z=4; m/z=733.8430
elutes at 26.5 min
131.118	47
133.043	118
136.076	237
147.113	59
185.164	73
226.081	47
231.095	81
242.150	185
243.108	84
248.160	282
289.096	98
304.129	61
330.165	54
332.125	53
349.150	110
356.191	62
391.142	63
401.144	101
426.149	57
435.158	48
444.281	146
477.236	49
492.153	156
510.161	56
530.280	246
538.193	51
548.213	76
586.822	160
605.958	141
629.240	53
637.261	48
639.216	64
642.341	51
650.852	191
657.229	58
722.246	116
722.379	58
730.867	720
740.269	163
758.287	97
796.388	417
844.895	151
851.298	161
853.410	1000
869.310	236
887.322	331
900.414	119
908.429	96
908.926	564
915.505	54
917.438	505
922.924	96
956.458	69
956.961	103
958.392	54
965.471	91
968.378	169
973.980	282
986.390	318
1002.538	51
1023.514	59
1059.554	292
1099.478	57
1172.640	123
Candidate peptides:
1. EGYC[+57.0215]FTEVLQNMC[+57.0215]QIGSSNRNPVTK (prob. 99%)
Calculated monoisotopic mass: 2931.3313 Da
Precursor error: +3.9 ppm
Intensity explained: 83%
Protein: Fibrillin-1 (FBN1, P35555)
Protein positions: 2336-2360
Fragment ions:
mz,ion
133.043,C(cam) immonium
136.076,Y immonium
147.113,y_1
231.095,int TE
242.150,int LQ
243.108,int QN
248.160,y_2
289.096,int C[+57.0215]Q
330.165,int TEV
332.125,b_3-H2O
356.191,int LQN
444.281,y_4
477.236,int FTEV
492.153,b_4-H2O
510.161,b_4
530.280,y_10^2
538.193,int C[+57.0215]FTE
586.822,y_11^2
629.240,a_5
642.341,y_12-NH3^2
650.852,y_12^2
657.229,b_5
730.867,y_13^2
740.269,b_6-H2O
758.287,b_6
796.388,y_14^2
844.895,y_15-NH3^2
853.410,y_15^2
869.310,b_7-H2O
887.322,b_7
908.429,y_16-H2O^2
908.926,y_16-NH3^2
915.505,y_8
917.438,y_16^2
958.392,a_8
965.471,y_17-NH3^2
968.378,b_8-H2O
973.980,y_17^2
986.390,b_8
1002.538,y_9
1023.514,y_18^2
1059.554,y_10
1099.478,b_9
1172.640,y_11

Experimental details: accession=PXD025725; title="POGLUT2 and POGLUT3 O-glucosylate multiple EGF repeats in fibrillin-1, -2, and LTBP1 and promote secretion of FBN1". The biological source of the sample is Homo sapiens. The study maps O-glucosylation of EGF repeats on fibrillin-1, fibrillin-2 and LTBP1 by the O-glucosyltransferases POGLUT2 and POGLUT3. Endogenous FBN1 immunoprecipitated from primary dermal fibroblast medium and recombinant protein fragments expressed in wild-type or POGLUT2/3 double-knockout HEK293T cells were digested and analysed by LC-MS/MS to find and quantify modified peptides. The sample: strain: HEK293T; material: recombinant protein purified from conditioned medium; genotype: POGLUT2 and POGLUT3 double knockout; protein: FBN1 C-terminal fragment. The digesting enzyme was trypsin. Tandem mass spectra were obtained on Q Exactive by means of HCD fragmentation.